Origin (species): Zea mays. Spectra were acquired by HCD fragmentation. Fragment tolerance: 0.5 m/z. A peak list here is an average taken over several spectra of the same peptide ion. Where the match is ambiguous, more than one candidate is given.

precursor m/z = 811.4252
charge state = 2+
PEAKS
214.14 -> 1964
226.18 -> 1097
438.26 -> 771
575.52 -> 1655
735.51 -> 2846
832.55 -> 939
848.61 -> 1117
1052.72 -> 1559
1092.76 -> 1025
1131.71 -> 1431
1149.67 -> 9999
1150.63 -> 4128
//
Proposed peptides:
#1 STVNAPFGLGTTLESK (highly likely, 90%)
Modified residues: none
Chemical formula: C71H116N18O25
Theoretical neutral mass: 1620.8359 Da
Intensity explained: 80%
Cleavages seen: 4 of 15
Annotated peaks: 735.51 is y_7 | 848.61 is y_8 +L | 1052.72 is y_10 +FG | 1149.67 is y_11 +P | 575.52 is y_11^2+ | 1131.71 is y_11-H2O | 1150.63 is y_11 isotope